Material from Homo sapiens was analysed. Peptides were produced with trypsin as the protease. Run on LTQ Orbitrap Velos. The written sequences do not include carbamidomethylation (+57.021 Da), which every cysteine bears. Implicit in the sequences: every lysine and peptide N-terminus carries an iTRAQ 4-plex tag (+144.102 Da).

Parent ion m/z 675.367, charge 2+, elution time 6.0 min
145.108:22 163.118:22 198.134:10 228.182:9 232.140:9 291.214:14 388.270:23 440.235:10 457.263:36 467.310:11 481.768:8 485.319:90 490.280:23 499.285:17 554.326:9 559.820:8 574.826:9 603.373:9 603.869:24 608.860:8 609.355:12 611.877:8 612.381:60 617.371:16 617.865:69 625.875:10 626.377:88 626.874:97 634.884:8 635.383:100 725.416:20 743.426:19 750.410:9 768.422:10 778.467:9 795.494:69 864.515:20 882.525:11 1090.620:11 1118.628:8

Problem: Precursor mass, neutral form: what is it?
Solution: Taking the proton mass 1.00728 off the m/z and then multiplying by 2 gives 1348.719 Da.

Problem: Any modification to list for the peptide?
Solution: Yes, the peptide carries phosphorylation on S3.

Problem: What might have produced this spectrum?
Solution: SRS(+79.97)PGRPPK
Certainty: 0.98

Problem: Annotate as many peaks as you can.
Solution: y1+ = 291.214, y2+ = 388.270, y3+ = 485.319, y6+ = 795.494, y7++ = 481.768, y8+ = 1118.628, y8++ = 559.820, b1+ = 232.140, y3-H2O+ = 467.310, y6-NH3+ = 778.467, b3-H3PO4+ = 457.263, b4-H3PO4+ = 554.326, b7-H3PO4+ = 864.515, parent-H3PO4++ = 626.377, cleaved tag = 145.108, parent-H3PO4++ M+1 = 626.874

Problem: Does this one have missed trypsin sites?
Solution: 1 found, after R2.

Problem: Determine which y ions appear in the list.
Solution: y1, y2, y3, y6, y7 and y8.

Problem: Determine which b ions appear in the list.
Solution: b1.

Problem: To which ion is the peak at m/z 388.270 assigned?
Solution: What appears at m/z 388.270 is y2+, namely the last 2 residues (PK), charge 1+.